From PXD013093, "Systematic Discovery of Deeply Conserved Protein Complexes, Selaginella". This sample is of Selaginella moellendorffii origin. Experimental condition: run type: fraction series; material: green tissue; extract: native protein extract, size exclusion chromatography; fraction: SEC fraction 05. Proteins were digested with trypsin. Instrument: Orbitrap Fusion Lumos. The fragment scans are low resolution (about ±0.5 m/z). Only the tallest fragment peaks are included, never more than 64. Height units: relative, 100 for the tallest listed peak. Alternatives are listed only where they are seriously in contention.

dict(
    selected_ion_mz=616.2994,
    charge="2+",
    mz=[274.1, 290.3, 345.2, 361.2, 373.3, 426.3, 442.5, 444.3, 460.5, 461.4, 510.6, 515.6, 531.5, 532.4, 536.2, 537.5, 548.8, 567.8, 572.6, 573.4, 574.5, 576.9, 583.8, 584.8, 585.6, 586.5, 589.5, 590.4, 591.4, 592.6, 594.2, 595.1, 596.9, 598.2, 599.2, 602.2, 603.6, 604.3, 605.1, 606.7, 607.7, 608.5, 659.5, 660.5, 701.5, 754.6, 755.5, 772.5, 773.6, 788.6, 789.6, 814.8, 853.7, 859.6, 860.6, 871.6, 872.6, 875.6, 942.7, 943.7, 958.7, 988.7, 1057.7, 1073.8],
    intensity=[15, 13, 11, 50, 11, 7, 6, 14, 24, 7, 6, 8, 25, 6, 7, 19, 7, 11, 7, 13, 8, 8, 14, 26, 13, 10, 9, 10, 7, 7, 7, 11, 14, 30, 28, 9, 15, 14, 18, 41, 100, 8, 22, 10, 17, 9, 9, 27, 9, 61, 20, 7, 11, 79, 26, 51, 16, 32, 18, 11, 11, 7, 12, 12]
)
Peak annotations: {"y2": 290.3, "y3": 361.2, "y4": 460.5, "y5": 531.5, "y6": 659.5, "y7": 788.6, "y8": 859.6, "y9": 958.7, "y10": 1073.8, "y10++": 537.5, "b3": 274.1, "b4": 373.3, "b5": 444.3, "b6": 573.4, "b7": 701.5, "b8": 772.5, "b9": 871.6, "b10": 942.7, "b11": 1057.7, "y4-H2O": 442.5, "b5-H2O": 426.3, "b8-H2O": 754.6, "precursor-H2O++": 607.7, "y4 13C": 461.4, "y5 13C": 532.4, "y6 13C": 660.5, "b8 13C": 773.6, "y7 13C": 789.6, "y8 13C": 860.6, "b9 13C": 872.6, "b10 13C": 943.7}
Best match: SADVAEQAVADR (0.99)
Formula: C49H82N16O21; Theoretical neutral mass: 1230.5840 Da; Matched intensity: 63%; Bond coverage: 10 of 11; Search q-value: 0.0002; Order not fixed by the main ion series: S1-A2